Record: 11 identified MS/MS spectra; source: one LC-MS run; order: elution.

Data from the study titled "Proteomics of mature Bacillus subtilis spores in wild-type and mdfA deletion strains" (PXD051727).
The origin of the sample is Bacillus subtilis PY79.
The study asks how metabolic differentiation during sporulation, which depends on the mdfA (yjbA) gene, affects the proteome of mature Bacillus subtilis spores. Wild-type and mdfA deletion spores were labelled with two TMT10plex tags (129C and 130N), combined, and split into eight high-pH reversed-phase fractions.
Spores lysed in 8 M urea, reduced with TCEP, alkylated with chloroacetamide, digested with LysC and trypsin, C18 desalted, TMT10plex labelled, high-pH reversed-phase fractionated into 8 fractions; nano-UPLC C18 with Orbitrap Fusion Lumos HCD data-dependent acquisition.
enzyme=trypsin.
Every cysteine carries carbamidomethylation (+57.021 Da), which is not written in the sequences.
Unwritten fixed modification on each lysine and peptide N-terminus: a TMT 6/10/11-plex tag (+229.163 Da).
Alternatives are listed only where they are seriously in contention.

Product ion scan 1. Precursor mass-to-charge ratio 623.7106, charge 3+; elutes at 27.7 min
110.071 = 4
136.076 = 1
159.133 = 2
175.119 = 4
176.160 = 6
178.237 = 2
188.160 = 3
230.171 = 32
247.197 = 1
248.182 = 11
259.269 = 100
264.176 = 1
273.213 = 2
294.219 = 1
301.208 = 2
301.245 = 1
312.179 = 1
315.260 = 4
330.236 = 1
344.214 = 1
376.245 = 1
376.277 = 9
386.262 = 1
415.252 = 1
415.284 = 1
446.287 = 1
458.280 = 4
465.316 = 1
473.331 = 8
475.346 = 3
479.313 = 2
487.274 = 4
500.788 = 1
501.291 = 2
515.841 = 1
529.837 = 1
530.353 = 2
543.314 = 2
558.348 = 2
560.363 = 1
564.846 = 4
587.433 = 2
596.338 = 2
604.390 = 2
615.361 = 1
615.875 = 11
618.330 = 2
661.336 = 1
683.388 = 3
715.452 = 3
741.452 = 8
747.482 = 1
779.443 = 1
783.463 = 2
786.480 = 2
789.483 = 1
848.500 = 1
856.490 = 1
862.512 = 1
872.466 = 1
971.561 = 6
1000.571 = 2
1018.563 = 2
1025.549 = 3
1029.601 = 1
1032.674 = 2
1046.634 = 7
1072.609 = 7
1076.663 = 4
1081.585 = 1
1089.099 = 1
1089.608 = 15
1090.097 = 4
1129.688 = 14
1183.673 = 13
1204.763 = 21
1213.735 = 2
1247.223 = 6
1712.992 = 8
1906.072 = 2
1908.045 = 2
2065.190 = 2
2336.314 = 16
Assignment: NAQLKDHEVK (high, 90%)
Error: +0.6 ppm; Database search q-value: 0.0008
Fragment matches:
  230.171 whole tag
  376.277 y1
  741.452 y4
  564.846 b6²⁺
  110.071 imm H
  475.346 y2
  604.390 y3
  543.314 b3
  1213.735 y6
  344.214 b1
  415.252 b2

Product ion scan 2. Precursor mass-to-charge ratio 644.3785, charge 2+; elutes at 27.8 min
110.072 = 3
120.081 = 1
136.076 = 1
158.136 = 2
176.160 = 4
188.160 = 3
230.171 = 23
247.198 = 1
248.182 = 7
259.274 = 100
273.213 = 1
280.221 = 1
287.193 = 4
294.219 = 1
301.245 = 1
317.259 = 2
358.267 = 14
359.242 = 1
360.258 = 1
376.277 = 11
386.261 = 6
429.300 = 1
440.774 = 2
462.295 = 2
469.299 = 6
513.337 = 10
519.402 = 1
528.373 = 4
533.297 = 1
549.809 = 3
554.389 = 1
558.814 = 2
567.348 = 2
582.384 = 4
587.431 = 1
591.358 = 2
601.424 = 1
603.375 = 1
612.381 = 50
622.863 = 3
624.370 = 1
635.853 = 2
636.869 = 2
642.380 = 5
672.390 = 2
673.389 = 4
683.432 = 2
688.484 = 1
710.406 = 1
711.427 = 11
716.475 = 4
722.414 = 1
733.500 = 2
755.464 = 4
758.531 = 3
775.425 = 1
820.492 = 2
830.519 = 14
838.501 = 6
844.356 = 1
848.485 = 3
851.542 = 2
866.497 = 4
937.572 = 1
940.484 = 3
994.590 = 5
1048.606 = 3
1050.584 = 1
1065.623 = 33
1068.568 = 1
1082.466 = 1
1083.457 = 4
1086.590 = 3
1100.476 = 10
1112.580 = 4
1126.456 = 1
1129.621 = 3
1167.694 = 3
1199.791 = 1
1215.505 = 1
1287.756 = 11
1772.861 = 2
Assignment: GVM(+15.99)IEHK (high, 90%)
Error: +0.2 ppm; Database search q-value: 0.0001
Fragment matches:
  612.381 prec-CH4SO²⁺
  230.171 whole tag
  358.267 a2
  711.427 b5-CH4SO
  376.277 y1
  1287.756 prec
  513.337 y2
  386.261 b2
  838.501 y5-CH4SO
  469.299 b3-CH4SO
  642.380 y3
  582.384 b4-CH4SO
  287.193 b1
  755.464 y4
  848.485 b6-CH4SO
  110.072 imm H
  624.370 y3-H2O
  937.572 y6-CH4SO
  775.425 b5
  533.297 b3

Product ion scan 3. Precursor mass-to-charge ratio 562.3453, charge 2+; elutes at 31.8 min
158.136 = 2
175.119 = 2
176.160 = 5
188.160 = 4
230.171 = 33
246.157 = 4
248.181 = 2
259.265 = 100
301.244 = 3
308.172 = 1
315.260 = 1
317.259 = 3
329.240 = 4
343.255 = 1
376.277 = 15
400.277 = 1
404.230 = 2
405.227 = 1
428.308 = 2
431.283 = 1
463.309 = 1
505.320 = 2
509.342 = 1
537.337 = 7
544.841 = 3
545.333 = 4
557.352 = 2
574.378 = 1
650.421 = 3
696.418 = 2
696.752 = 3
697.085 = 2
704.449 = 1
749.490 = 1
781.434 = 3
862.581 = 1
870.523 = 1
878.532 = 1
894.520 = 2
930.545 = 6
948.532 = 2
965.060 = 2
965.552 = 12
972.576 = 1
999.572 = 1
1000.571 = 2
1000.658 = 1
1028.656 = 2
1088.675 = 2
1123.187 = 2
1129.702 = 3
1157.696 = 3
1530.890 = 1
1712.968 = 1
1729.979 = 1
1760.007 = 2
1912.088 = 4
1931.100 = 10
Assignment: IGHIVEAR (high, 90%)
Error: +4.3 ppm; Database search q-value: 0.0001
Fragment matches:
  230.171 whole tag
  537.337 b3
  246.157 y2
  650.421 b4
  781.434 y7
  175.119 y1
  509.342 a3
  749.490 b5
  315.260 a1
  400.277 b2
  878.532 b6
  343.255 b1

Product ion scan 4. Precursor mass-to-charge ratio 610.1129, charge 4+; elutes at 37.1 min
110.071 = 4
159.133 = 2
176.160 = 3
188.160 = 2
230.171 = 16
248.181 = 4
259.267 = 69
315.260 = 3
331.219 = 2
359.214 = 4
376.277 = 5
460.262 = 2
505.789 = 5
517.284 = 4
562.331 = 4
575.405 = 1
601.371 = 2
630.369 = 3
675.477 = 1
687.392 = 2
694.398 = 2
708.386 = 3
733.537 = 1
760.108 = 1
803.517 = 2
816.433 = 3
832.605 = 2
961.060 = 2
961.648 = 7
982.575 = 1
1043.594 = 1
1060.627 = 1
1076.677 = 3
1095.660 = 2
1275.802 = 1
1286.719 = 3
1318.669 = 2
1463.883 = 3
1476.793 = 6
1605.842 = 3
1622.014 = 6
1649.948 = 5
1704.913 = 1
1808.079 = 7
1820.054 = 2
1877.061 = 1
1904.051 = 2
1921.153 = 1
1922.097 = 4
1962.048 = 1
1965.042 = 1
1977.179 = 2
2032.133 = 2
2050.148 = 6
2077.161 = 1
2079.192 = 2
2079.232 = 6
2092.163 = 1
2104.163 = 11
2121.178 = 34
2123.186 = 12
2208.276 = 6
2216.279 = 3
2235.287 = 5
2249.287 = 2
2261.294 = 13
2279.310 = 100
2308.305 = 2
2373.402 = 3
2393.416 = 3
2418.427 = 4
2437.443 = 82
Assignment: ETGIGESTKDEVKK (high, 90%)
Error: -0.9 ppm; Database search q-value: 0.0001
Fragment matches:
  2437.443 prec
  230.171 whole tag
  961.648 y4
  1808.079 y10
  2079.232 y13
  1622.014 y8
  1476.793 b10
  376.277 y1
  517.284 b3
  359.214 b1
  816.433 b6
  1076.677 y5
  1605.842 b11
  630.369 b4
  832.605 y3
  687.392 b5
  331.219 a1
  460.262 b2
  733.537 y2
  1921.153 y11
  1704.913 b12

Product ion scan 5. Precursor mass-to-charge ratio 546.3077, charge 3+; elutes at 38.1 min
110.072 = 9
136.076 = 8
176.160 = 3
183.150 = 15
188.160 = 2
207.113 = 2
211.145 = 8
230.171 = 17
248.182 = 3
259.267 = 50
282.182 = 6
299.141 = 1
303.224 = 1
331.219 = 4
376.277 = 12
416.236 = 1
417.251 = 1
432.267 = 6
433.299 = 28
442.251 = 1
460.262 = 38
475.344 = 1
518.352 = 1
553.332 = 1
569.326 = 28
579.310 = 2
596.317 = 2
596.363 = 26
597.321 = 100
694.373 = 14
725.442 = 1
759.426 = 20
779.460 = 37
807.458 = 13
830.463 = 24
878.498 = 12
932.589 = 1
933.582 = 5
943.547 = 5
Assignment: TEHPLAYYGK (very high, 99%)
Error: -0.8 ppm; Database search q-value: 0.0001
Fragment matches:
  597.321 b3
  460.262 b2
  779.460 a5
  569.326 a3
  433.299 y2
  596.363 y3
  830.463 y5
  759.426 y4
  230.171 whole tag
  183.150 internal PL-CO
  694.373 b4
  807.458 b5
  878.498 b6
  376.277 y1
  110.072 imm H
  211.145 internal PL
  136.076 imm Y
  282.182 internal PLA
  432.267 a2
  943.547 y6
  331.219 b1
  579.310 b3-H2O
  442.251 b2-H2O
  303.224 a1

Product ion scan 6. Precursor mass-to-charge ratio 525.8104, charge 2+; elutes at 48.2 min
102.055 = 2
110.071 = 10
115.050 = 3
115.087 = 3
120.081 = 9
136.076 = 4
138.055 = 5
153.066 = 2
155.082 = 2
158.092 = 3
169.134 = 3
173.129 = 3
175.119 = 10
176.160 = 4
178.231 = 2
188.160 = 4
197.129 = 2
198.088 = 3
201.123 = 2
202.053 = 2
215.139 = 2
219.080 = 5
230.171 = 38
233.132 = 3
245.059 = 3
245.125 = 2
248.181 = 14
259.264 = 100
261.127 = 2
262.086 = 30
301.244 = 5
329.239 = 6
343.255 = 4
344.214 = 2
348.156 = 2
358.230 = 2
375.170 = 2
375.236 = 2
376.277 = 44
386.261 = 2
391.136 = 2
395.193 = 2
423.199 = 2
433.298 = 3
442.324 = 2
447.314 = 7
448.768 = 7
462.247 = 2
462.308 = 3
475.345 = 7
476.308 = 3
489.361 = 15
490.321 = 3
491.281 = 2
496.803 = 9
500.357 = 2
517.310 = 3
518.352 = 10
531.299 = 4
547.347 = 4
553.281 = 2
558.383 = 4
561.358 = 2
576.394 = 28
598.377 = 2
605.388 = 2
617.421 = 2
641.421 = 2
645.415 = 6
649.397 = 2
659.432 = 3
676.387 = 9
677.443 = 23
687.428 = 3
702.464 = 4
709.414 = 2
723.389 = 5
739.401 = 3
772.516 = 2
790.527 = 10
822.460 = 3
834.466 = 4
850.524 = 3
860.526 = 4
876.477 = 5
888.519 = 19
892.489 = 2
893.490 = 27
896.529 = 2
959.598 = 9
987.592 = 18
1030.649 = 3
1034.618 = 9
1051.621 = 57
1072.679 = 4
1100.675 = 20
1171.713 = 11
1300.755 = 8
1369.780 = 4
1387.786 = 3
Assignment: VFAEISR (high, 90%)
Error: -0.9 ppm; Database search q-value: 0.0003
Fragment matches:
  230.171 whole tag
  175.119 y1
  120.081 imm F
  676.387 b4
  329.239 b1
  301.244 a1
  547.347 b3
  158.092 y1-NH3
  476.308 b2
  375.236 y3
  245.125 y2-NH3
  102.055 imm E

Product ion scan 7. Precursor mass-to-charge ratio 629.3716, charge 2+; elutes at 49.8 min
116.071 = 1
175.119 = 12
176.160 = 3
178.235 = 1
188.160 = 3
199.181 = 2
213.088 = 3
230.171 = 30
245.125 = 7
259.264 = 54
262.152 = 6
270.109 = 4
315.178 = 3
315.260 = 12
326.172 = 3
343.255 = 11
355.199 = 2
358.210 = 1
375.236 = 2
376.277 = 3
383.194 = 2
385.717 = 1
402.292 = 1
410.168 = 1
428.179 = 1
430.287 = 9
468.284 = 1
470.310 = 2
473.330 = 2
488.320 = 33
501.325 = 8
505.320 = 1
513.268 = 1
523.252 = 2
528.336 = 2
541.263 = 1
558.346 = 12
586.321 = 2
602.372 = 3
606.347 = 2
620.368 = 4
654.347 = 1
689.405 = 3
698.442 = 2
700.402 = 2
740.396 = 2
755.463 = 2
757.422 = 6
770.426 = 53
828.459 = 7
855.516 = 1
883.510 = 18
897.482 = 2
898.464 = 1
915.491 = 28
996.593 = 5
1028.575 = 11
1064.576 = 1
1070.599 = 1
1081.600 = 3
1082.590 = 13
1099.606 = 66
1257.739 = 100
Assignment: ISAGPDLISR (very high, 99%)
Error: -0.4 ppm; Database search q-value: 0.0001
Fragment matches:
  1257.739 prec
  770.426 b6
  488.320 y4
  230.171 whole tag
  915.491 y9
  883.510 b7
  175.119 y1
  558.346 b4
  315.260 a1
  343.255 b1
  430.287 b2
  501.325 b3
  245.125 y2-NH3
  828.459 y8
  262.152 y2
  757.422 y7
  996.593 b8
  620.368 prec-H2O²⁺
  270.109 internal GPD
  213.088 internal PD
  326.172 internal PDL
  700.402 y6
  473.330 a3
  586.321 y5-NH3
  383.194 internal GPDL
  375.236 y3
  470.310 y4-H2O
  897.482 y9-H2O
  740.396 y7-NH3
  855.516 a7
  358.210 y3-NH3
  898.464 y9-NH3
  402.292 a2

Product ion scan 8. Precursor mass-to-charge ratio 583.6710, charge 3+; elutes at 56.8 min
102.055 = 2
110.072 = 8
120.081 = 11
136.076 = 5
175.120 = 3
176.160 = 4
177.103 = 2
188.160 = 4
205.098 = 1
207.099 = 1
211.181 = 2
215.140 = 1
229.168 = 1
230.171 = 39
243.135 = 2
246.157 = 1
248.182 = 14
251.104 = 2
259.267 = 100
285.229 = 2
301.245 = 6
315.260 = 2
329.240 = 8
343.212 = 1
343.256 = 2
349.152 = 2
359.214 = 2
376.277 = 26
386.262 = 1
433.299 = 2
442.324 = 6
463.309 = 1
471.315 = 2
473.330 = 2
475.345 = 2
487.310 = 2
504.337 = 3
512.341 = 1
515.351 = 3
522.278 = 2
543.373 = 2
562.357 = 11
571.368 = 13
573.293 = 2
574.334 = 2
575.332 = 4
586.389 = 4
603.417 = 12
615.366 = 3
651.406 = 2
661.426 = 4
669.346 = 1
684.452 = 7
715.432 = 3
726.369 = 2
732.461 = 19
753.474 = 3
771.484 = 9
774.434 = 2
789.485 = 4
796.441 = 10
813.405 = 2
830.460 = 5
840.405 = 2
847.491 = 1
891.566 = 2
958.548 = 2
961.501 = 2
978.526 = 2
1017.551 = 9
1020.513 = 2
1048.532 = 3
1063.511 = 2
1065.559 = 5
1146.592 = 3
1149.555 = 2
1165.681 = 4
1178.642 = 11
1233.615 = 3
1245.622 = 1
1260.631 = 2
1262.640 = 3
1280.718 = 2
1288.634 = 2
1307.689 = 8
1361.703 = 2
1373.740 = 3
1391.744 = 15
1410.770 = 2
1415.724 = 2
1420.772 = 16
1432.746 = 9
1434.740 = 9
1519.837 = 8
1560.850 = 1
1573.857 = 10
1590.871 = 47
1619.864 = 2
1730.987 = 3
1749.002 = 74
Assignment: VIELSMDEARK (very high, 99%)
Error: +0.2 ppm; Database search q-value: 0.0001
Fragment matches:
  1749.002 prec
  230.171 whole tag
  376.277 y1
  732.461 y4
  1420.772 y10
  571.368 b3
  603.417 y3
  1178.642 y8
  1017.551 b7
  771.484 b5
  1307.689 y9
  329.240 b1
  684.452 b4
  301.245 a1
  442.324 b2
  1065.559 y7
  830.460 y5-NH3
  586.389 y3-NH3
  753.474 b5-H2O
  1048.532 y7-NH3
  1146.592 b8
  1373.740 b10
  515.351 y2-NH3
  715.432 y4-NH3
  102.055 imm E
  543.373 a3
  961.501 y6-NH3
  978.526 y6
  847.491 y5
Apparently also in the isolation window: EYFGSASEFQK (3+, m/z 584.31): y2 504.337, b2 522.278, y3 651.406, b3 669.346, b4 726.369, b5 813.405

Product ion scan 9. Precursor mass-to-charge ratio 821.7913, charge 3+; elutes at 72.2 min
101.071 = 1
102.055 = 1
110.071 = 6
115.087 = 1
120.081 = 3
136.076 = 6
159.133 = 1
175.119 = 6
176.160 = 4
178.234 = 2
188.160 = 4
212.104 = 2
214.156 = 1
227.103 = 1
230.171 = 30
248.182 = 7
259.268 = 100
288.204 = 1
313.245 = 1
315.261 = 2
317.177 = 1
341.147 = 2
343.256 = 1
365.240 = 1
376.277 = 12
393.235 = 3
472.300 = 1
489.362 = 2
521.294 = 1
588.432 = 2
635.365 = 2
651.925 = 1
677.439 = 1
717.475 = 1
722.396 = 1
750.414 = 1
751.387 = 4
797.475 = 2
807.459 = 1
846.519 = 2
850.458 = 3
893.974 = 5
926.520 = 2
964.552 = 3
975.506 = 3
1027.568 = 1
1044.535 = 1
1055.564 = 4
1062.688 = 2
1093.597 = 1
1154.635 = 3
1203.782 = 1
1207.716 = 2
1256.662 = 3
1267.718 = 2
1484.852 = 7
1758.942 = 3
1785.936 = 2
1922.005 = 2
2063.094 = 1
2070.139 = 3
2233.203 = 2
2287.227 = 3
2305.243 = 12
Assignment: YAGTEVKYEGTEYLILR (very high, 99%)
Error: +2.4 ppm; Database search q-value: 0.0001
Fragment matches:
  230.171 whole tag
  136.076 imm Y
  175.119 y1
  893.974 b12²⁺
  751.387 b5
  964.552 y8
  1256.662 y10
  393.235 b1
  850.458 b6
  975.506 b13²⁺
  1207.716 b7
  365.240 a1
  2063.094 b14
  677.439 y5
  750.414 b9²⁺
  1093.597 y9
  521.294 b3
  288.204 y2
  807.459 y11²⁺
  1027.568 y16-NH3²⁺
  102.055 imm E

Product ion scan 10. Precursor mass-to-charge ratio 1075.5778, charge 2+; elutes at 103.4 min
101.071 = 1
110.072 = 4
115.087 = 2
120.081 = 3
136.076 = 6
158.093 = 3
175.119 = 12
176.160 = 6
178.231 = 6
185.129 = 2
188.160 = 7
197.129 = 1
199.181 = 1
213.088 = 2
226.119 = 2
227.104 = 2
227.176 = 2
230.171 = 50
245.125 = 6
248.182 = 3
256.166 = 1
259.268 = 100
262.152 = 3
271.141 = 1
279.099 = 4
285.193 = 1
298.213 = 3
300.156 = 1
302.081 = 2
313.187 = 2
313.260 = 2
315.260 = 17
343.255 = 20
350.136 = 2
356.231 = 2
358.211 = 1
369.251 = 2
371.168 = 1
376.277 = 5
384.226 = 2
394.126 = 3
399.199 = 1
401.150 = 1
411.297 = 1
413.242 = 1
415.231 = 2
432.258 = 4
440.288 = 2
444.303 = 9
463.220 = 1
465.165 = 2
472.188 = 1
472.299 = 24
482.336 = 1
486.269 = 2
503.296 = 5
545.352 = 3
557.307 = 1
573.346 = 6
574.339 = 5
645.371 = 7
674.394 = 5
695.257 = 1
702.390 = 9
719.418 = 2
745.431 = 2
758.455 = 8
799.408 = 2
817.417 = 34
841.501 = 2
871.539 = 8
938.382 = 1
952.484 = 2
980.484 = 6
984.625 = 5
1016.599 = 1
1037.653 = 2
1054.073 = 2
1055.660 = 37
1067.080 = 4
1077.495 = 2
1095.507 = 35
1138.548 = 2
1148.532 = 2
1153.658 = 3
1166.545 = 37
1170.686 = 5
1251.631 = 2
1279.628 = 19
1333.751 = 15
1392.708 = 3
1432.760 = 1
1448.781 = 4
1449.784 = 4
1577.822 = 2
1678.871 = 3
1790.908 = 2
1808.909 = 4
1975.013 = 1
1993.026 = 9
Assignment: LETEDYDAIILAAAGLSR (very high, 99%)
Error: -2.7 ppm; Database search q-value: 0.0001
Fragment matches:
  230.171 whole tag
  1166.545 b8
  1055.660 y11
  1095.507 b7
  817.417 b5
  472.299 b2
  343.255 b1
  1279.628 b9
  315.260 a1
  1333.751 y13
  175.119 y1
  702.390 b4
  444.303 a2
  758.455 y8
  871.539 y9
  645.371 y7
  573.346 b3
  980.484 b6
  136.076 imm Y
  245.125 y2-NH3
  1170.686 y12
  503.296 y5
  574.339 y6
  984.625 y10
  674.394 a4
  1449.784 y14 M+1
  1448.781 y14
  1067.080 prec-NH3²⁺
  279.099 internal DY
  432.258 y4
  158.093 y1-NH3
  545.352 a3
  394.126 internal DYD
  1392.708 b10
  262.152 y2
  298.213 internal AII
  1678.871 y16
  1153.658 y12-NH3
  1077.495 b7-H2O
  1138.548 a8
  227.176 internal II
  1577.822 y15
  952.484 a6
  465.165 internal DYDA
  185.129 internal AI
  1037.653 y11-H2O
  799.408 b5-H2O
  1148.532 b8-H2O
  1251.631 a9
  369.251 internal ILAA
  313.187 internal AAGL
  350.136 internal YDA
  415.231 y4-NH3
  486.269 y5-NH3
  300.156 internal DAI
  413.242 internal DAII
  271.141 internal AAAG
  463.220 internal YDAI
  411.297 internal AIIL
  199.181 internal II-CO
  557.307 y6-NH3
  256.166 internal LAA
  358.211 y3-NH3

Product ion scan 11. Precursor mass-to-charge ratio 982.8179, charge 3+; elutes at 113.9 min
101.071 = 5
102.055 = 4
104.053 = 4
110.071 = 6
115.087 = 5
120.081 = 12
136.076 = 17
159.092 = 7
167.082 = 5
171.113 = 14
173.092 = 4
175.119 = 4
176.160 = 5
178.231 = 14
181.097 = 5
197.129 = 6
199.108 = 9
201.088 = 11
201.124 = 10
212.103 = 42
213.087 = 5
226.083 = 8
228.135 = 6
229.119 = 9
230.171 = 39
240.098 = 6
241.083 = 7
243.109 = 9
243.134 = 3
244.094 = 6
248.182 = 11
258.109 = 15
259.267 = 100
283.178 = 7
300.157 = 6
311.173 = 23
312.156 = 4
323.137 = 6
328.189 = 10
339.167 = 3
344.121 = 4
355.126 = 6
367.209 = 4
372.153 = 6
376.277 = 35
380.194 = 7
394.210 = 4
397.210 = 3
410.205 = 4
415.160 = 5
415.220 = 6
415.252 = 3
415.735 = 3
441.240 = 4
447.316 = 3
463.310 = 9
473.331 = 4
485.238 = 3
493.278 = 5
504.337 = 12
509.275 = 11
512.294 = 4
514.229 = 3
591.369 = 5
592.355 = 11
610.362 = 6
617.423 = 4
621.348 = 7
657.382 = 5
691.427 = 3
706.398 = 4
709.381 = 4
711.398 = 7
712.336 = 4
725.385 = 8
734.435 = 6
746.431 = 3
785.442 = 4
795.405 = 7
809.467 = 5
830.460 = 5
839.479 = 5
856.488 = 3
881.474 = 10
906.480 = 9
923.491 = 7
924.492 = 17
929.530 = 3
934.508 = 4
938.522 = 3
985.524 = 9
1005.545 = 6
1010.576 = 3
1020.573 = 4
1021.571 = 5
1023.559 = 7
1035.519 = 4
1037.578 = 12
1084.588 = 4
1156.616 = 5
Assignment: LYDLM(+15.99)FQYGWYSVEAEDSQK (high, 90%)
Error: +4.1 ppm; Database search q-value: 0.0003
Fragment matches:
  230.171 whole tag
  376.277 y1
  136.076 imm Y
  120.081 imm F
  504.337 y2
  881.474 b5
  906.480 y6
  159.092 imm W
  621.348 b3
  734.435 b4
  101.071 imm Q
  591.369 y3
  102.055 imm E
  706.398 y4
  104.053 imm M
  1035.519 y7